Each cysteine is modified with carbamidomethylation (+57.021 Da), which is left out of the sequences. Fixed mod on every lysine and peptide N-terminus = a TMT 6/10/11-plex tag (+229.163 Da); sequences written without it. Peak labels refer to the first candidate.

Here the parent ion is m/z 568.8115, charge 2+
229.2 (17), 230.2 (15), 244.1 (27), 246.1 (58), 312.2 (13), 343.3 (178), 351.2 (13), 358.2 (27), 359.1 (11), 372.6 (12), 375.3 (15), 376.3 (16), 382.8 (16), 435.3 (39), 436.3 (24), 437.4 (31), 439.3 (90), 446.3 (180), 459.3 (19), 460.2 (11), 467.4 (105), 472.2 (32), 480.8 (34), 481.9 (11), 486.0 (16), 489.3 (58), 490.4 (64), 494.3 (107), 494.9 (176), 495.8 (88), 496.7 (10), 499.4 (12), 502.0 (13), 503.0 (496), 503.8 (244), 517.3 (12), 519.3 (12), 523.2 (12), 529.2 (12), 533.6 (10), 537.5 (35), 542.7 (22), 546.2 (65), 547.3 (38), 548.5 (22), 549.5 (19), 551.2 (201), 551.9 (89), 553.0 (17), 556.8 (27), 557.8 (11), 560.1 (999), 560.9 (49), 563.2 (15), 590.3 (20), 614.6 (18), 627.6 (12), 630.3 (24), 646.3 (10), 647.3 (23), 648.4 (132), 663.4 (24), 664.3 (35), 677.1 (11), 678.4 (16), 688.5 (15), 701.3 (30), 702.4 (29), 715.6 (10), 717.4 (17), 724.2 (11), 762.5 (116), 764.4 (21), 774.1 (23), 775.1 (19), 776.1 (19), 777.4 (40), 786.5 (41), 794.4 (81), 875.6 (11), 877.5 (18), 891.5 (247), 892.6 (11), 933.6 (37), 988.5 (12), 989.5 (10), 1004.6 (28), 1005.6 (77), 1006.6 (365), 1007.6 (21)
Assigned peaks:
- y2, 246.1
- b1, 343.3
- y3-NH3, 358.2
- y4, 489.3
- b2, 490.4
- b3, 547.3
- precursor-H2O(2+), 560.1
- y5, 590.3
- y6, 647.3
- b4, 648.4
- b5, 762.5
- y7-NH3, 777.4
- y7, 794.4
- b6, 891.5
- b6 iso1, 892.6
- b7, 1005.6
Peptide call: IFGTNENL (confidence 0.99)
Theoretical neutral mass: 1135.6076 Da
Intensity explained: 39%
Cleavages seen: 7 of 7
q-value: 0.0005
Protein's organism: Homo sapiens
Observed mass: 1135.608 Da

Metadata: The biological material was derived from Homo sapiens. Sample details: run type: fraction series; strain: Jurkat; material: cells; health: T-cell acute lymphoblastic leukemia cell line; time: 4 hours; tmt channels: vehicle (DMSO) x3, ALV1 1 µM, ALV2 1 µM; fraction: 22. The proteins were cleaved with trypsin. Mass spectrometer: Orbitrap Fusion Lumos. Fragmentation method: CID. The fragment scans are low resolution (about ±0.5 m/z).